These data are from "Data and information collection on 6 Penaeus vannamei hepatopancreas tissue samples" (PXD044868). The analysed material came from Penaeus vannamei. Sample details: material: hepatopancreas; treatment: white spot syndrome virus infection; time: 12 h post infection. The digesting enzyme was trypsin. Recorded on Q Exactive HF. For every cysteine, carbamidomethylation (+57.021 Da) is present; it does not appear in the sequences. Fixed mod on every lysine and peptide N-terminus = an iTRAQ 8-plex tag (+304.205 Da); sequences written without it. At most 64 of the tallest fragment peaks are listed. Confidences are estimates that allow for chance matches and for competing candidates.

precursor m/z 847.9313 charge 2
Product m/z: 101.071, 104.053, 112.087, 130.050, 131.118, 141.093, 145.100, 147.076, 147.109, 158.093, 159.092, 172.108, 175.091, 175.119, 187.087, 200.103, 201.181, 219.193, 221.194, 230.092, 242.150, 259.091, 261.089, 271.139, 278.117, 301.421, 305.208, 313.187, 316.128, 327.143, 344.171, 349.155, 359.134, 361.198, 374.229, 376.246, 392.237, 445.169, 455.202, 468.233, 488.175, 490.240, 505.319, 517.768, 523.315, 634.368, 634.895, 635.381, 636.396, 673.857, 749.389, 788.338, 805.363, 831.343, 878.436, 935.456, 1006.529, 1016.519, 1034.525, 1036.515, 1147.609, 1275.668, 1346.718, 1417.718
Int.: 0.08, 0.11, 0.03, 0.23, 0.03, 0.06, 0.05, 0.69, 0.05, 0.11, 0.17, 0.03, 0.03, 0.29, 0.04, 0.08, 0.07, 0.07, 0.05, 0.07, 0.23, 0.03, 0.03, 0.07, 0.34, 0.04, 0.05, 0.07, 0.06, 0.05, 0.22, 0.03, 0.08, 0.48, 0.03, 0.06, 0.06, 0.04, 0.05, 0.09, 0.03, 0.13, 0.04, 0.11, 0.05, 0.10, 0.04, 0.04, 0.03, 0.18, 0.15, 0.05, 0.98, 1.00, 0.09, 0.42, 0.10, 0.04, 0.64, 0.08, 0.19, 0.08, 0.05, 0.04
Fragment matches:
y1+: 147.076
y2+: 278.117
y3+: 349.155
b1+: 392.237
b2+: 505.319
b3+: 634.368
b4+: 749.389
b5+: 878.436
b6+: 935.456
b7+: 1034.525
b8+: 1147.609
b9+: 1275.668
b10+: 1346.718
y1-NH3+: 130.050
y2-NH3+: 261.089
b7-H2O+: 1016.519
a7+: 1006.529
QAA internal: 271.139
LQA internal: 313.187
Q immonium: 101.071
M immonium: 104.053
Best match: SLEDEGVLQAAMQ
Reliability: almost certain
Alternative assignments: none found
Mods: only the fixed ones | Mass error: -1.1 ppm | Bond coverage: 12 of 12 | Protein: Putative xanthine dehydrogenase-like (C7M84_017828, A0A3R7LTW6) | Location: 1285-1297 | Organism: Penaeus vannamei | Precursor neutral mass: 1693.848 Da | Peptide ends: one end was not made by the enzyme | Residues the ladder does not order: none